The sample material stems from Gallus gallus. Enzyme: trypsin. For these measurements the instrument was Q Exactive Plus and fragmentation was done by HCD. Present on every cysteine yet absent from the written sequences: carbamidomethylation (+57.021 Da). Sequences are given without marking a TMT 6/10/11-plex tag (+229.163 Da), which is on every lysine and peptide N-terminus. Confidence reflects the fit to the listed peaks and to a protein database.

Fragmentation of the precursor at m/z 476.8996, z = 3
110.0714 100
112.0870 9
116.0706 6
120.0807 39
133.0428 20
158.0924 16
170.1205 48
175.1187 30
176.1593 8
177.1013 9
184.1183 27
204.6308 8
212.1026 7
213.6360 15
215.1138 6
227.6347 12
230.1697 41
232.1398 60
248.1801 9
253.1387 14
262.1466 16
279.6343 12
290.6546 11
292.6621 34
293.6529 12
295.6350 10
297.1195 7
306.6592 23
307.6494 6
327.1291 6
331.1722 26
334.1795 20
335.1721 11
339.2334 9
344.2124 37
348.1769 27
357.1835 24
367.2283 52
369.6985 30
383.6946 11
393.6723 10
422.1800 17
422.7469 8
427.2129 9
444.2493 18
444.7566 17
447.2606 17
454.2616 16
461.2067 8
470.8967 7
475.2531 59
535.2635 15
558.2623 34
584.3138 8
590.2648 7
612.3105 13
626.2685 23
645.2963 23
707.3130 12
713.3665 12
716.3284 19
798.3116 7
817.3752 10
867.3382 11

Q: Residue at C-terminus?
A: Arginine (R).

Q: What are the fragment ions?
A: 175.12 y1 | 232.14 y2 | 461.21 y4 | 558.26 y5 | 279.63 y5^2 | 645.30 y6 | 716.33 y7 | 817.38 y8 | 344.21 b1 | 475.25 b2 | 612.31 b3 | 306.66 b3^2 | 357.18 b4^2 | 158.09 y1-17 | 215.11 y2-17 | 348.18 b4-18^2 | 383.69 b5-18^2 | 427.21 b6-18^2 | 447.26 a2 | 584.31 a3 | 470.90 prec-18^3 | 212.10 PN internal | 327.13 PND internal | 110.07 H immonium | 112.09 R-17 immonium | 230.17 intact tag

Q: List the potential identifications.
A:
- NMHTASPNDGR (confidence 99%)

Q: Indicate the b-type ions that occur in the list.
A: b1, b2, b3 and b4.

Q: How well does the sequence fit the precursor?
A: The mass error is -0.6 ppm, as the calculated m/z is 476.8999.

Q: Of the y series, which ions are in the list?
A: y1, y2, y4, y5, y6, y7 and y8.

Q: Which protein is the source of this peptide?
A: Rhotekin-2 (RTKN2, A0A8V0Y406), residues 485 to 495.